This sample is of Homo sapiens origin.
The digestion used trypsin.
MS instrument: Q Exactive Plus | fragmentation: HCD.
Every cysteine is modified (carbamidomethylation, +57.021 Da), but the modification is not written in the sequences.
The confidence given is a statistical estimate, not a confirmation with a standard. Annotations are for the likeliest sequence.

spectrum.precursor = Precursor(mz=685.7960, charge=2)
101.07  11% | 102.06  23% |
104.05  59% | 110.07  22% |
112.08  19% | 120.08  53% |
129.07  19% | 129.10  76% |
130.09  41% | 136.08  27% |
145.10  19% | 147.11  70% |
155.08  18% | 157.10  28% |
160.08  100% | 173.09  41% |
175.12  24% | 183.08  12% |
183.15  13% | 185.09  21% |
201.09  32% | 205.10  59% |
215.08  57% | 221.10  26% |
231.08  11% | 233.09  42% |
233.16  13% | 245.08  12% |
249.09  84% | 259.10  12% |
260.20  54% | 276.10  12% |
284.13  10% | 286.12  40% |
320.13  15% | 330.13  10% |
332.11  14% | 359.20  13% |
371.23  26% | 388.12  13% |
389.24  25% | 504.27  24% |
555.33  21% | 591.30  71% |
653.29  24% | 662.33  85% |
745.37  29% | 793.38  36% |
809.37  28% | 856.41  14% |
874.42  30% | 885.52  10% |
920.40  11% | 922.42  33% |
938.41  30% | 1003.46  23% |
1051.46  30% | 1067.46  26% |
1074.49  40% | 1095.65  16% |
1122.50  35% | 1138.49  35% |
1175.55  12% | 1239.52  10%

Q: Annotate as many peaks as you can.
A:
- y1, 147.11
- y2, 260.20
- y3, 389.24
- y4, 504.27
- y5, 591.30
- y6, 662.33
- y7, 809.37
- y8, 938.41
- y9, 1067.46
- y10, 1138.49
- b2, 233.09
- y1-H2O, 129.10
- y1-NH3, 130.09
- y3-H2O, 371.23
- y7-CH4SO, 745.37
- y8-CH4SO, 874.42
- y8-H2O, 920.40
- y9-CH4SO, 1003.46
- y10-CH4SO, 1074.49
- y11-CH4SO, 1175.55
- b2-H2O, 215.08
- b3-H2O, 286.12
- a2, 205.10
- internal-TA-CO, 145.10
- internal-TA-H2O, 155.08
- internal-TA, 173.09
- internal-AE-H2O, 183.08
- internal-AE, 201.09
- internal-DE, 245.08
- internal-SDE, 332.11
- imm. E, 102.06
- imm. M, 104.05

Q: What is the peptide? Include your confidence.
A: MTAEEM[Oxidation]ASDELK
Probability: 95%
Close rivals: M[Oxidation]TAEEMASDELK (5%)

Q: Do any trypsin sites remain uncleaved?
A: There are none.

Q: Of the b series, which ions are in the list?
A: b2.

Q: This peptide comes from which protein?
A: Transcription elongation factor A protein 1 (TCEA1, P23193), residues 223 to 234.

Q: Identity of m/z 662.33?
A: m/z 662.33 represents y6, namely the last 6 residues (ASDELK), charge 1+.